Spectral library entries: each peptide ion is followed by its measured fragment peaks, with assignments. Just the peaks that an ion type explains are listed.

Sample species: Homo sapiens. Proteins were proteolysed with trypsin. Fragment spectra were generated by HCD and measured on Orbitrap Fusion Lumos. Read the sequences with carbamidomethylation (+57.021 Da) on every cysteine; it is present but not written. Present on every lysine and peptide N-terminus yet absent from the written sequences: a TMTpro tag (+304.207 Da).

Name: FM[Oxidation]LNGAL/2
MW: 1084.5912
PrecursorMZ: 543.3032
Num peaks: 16
203.139 9 y2
243.109 5 NGA internal
285.156 6 LNG internal
305.214 5 intact tag
424.288 8 a1
452.283 68 b1
535.320 15 b2-64
599.319 100 b2
648.405 6 b3-64
684.407 8 a3
712.403 24 b3
762.447 7 b4-64
819.468 9 b5-64
826.445 8 b4
883.466 14 b5
937.477 4 b6-17
P(correct): 0.99